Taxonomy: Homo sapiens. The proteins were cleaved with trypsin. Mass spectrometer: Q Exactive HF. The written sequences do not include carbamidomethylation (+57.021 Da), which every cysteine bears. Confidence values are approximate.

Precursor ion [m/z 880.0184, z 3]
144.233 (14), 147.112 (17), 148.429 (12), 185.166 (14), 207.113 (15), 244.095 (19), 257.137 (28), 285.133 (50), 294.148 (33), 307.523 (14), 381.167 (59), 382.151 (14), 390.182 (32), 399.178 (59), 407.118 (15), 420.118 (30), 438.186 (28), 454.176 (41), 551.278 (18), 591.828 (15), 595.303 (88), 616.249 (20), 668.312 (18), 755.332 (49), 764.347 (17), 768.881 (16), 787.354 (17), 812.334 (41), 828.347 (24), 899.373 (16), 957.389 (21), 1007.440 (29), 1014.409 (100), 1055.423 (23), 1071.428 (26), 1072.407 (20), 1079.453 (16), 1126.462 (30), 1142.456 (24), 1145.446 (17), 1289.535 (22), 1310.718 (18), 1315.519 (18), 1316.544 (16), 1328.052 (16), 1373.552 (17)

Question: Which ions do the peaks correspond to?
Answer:
| m/z | ion |
|---|---|
| 147.112 | y1 +K |
| 294.148 | y2 +M[Oxidation] |
| 454.176 | y3 +C |
| 668.312 | y5 +TL |
| 828.347 | y6 +C |
| 957.389 | y7 +E |
| 1071.428 | y8 +N |
| 1142.456 | y9 +A |
| 285.133 | b2 +HF |
| 399.178 | b3 +N |
| 595.303 | b5 +PV |
| 755.332 | b6 +C |
| 899.373 | b8 +GS |
| 1014.409 | b9 +D |
| 1145.446 | b10 +M |
| 390.182 | y3-CH4SO |
| 764.347 | y6-CH4SO |
| 381.167 | b3-H2O |
| 382.151 | b3-NH3 |
| 1315.519 | b12-H2O |
| 257.137 | a2 |
| 244.095 | internal-NE |
| 420.118 | internal-CGSD |

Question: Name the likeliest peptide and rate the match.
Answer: HFNPVCGSDMSTYANECTLCM[Oxidation]K [near certain]

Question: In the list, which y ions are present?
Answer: y1, y2, y3, y5, y6, y7, y8 and y9.